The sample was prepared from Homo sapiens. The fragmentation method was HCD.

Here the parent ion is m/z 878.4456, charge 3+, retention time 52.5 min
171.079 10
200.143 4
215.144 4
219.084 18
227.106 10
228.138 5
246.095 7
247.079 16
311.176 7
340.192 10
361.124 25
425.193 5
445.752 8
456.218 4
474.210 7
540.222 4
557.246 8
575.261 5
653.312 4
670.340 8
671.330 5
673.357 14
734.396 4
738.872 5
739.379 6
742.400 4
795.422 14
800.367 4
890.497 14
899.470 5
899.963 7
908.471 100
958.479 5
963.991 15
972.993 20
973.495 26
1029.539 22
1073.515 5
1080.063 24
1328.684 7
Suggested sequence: DMNLTLEPEIMPAATDNRYIRAV 0.60
Neutral mass: 2632.315 Da
Identified fragments:
a2: 219.084
b2: 247.079
int LEP: 340.192
b3: 361.124
int PAATD: 456.218
b4: 474.210
b5-H2O: 557.246
b5: 575.261
b6-H2O: 670.340
b7-NH3: 800.367